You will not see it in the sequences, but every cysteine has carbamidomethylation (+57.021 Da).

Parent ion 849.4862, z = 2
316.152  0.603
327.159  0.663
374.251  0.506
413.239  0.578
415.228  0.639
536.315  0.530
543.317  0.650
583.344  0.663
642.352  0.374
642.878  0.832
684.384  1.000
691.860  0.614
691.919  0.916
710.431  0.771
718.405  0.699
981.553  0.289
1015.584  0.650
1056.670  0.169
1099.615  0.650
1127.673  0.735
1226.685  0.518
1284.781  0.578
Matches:
1. DSLVGVALFLTHLANK - 0.90
Modified residues: none
Elemental formula: C78H128N20O22
Calculated mass: 1696.9512 Da
Precursor error: +3.9 ppm
Matched intensity: 29%
Bond coverage: 5 of 15
Residues the ladder does not order: D1-L3, G5-V6, L8-L10, T11-K16
Fragment annotation:
1127.673: y(10)
691.919: y(13)^2+
316.152: b(3)
415.228: b(4)
642.352: b(7)
1015.584: b(10)

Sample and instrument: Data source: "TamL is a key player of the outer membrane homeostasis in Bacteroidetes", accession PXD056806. Biological source: Flavobacterium johnsoniae. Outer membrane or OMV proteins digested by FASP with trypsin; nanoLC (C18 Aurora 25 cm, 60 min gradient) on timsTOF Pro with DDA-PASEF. Recorded for this sample: medium: CYE medium. Digestion: trypsin. The measurements were made on timsTOF Pro.